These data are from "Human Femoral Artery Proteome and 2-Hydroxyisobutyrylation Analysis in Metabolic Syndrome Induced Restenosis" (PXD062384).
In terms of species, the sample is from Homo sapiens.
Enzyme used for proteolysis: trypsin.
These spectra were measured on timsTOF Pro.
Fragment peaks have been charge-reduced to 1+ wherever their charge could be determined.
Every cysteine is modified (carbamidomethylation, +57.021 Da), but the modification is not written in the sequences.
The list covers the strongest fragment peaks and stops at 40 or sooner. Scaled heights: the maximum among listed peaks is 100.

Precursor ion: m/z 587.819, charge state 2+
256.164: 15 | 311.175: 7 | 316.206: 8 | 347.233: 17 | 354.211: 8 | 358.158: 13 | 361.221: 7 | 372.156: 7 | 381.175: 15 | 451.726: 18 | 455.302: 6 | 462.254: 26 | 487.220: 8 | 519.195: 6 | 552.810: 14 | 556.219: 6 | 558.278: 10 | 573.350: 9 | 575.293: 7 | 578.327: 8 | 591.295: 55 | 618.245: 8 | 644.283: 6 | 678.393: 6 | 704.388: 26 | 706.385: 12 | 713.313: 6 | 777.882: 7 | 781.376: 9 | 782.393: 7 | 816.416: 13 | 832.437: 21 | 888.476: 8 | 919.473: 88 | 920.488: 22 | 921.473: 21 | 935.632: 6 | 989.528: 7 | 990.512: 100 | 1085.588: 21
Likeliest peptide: ALASQLQ(deam)DSLK - 0.99
Mods: deamidation on Q7
Bonds covered: 7 of 10
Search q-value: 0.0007
Source protein: Vinculin (VCL, P18206)
Position in protein: 571-581
Protein's organism: Homo sapiens
Residues the ladder does not order: A1-L2, S9-K11
Peak labels:
256.164: 15 b3 | 311.175: 7 ? | 316.206: 8 ? | 347.233: 17 y3 | 354.211: 8 ? | 358.158: 13 int. LQ(deam)D | 361.221: 7 ? | 372.156: 7 ? | 381.175: 15 ? | 451.726: 18 y8-NH3²⁺ | 455.302: 6 ? | 462.254: 26 y4 | 487.220: 8 ? | 519.195: 6 ? | 552.810: 14 ? | 556.219: 6 ? | 558.278: 10 ? | 573.350: 9 ? | 575.293: 7 ? | 578.327: 8 ? | 591.295: 55 y5 | 618.245: 8 ? | 644.283: 6 ? | 678.393: 6 ? | 704.388: 26 y6 | 706.385: 12 ? | 713.313: 6 ? | 777.882: 7 ? | 781.376: 9 ? | 782.393: 7 ? | 816.416: 13 ? | 832.437: 21 y7 | 888.476: 8 ? | 919.473: 88 y8 | 920.488: 22 ? | 921.473: 21 ? | 935.632: 6 ? | 989.528: 7 ? | 990.512: 100 y9 | 1085.588: 21 y10-H2O